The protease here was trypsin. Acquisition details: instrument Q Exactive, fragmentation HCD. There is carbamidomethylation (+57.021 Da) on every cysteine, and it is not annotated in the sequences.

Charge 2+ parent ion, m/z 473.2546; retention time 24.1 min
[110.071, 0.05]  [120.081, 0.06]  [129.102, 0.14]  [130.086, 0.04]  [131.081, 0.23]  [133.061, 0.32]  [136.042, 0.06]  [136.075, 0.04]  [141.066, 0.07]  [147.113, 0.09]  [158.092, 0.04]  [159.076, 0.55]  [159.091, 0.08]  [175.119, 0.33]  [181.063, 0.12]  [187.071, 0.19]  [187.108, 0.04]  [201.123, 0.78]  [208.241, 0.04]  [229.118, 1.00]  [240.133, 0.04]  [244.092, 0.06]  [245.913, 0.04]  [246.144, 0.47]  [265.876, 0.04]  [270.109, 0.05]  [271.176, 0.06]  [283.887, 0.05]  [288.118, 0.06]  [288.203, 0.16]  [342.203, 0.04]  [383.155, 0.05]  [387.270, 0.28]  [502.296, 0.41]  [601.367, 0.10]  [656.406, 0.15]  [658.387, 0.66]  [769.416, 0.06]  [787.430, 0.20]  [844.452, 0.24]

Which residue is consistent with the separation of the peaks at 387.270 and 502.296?
The separation is 115.026, consistent with aspartate (D) at residue mass 115.027.

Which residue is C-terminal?
Arginine, symbol R.

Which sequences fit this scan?
- TGEGVDVLR, confident, 99%

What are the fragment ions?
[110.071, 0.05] [?]  [120.081, 0.06] [?]  [129.102, 0.14] [?]  [130.086, 0.04] [?]  [131.081, 0.23] [a2]  [133.061, 0.32] [?]  [136.042, 0.06] [?]  [136.075, 0.04] [?]  [141.066, 0.07] [b2-H2O]  [147.113, 0.09] [?]  [158.092, 0.04] [y1-NH3]  [159.076, 0.55] [b2]  [159.091, 0.08] [?]  [175.119, 0.33] [y1]  [181.063, 0.12] [?]  [187.071, 0.19] [int(GE)]  [187.108, 0.04] [?]  [201.123, 0.78] [?]  [208.241, 0.04] [?]  [229.118, 1.00] [?]  [240.133, 0.04] [?]  [244.092, 0.06] [int(GEG)]  [245.913, 0.04] [?]  [246.144, 0.47] [?]  [265.876, 0.04] [?]  [270.109, 0.05] [b3-H2O]  [271.176, 0.06] [y2-NH3]  [283.887, 0.05] [?]  [288.118, 0.06] [b3]  [288.203, 0.16] [y2]  [342.203, 0.04] [?]  [383.155, 0.05] [?]  [387.270, 0.28] [y3]  [502.296, 0.41] [y4]  [601.367, 0.10] [y5]  [656.406, 0.15] [?]  [658.387, 0.66] [y6]  [769.416, 0.06] [y7-H2O]  [787.430, 0.20] [y7]  [844.452, 0.24] [y8]

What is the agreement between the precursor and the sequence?
Theory gives m/z 473.2536; the error is then +2.0 ppm.